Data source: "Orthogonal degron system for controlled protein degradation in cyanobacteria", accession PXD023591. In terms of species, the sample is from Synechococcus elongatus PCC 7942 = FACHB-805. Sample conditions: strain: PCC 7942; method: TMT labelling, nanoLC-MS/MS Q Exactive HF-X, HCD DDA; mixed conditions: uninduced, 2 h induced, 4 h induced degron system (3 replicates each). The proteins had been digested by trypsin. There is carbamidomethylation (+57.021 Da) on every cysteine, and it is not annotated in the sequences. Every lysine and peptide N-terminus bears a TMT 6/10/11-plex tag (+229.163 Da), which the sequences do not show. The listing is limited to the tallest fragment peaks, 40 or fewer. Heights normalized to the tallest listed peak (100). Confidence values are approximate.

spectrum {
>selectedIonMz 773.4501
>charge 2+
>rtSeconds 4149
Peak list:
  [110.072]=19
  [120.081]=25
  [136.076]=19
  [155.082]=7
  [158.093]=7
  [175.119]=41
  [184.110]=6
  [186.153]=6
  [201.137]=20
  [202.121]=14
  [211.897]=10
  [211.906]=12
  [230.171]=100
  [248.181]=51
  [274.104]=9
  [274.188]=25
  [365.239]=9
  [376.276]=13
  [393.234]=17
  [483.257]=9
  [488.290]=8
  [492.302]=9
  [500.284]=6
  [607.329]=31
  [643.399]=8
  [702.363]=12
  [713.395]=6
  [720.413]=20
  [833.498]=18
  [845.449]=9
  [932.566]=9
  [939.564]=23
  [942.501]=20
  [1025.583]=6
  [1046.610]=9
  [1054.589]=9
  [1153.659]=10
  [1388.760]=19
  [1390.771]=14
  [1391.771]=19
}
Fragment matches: 175.119 y1 +R, 274.188 y2 +V, 500.284 y4 +PE, 713.395 y6 +VN, 939.564 y8 +LI, 1054.589 y9 +D, 1153.659 y10 +V, 393.234 b1 +Y, 492.302 b2 +V, 607.329 b3 +D, 720.413 b4 +L, 833.498 b5 +I, 932.566 b6 +V, 1046.610 b7 +N, 158.093 y1-NH3, 483.257 y4-NH3, 365.239 a1, 136.076 immonium Y, 230.171 whole tag
ID: YVDLIVNPEVR (high, 99%)
Elemental formula: C68[13C]4H117N16[15N]O20
Intensity explained: 55%
Bond coverage: 9 of 10
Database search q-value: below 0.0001
Protein's organism: Synechococcus elongatus
Observed mass: 1544.886 Da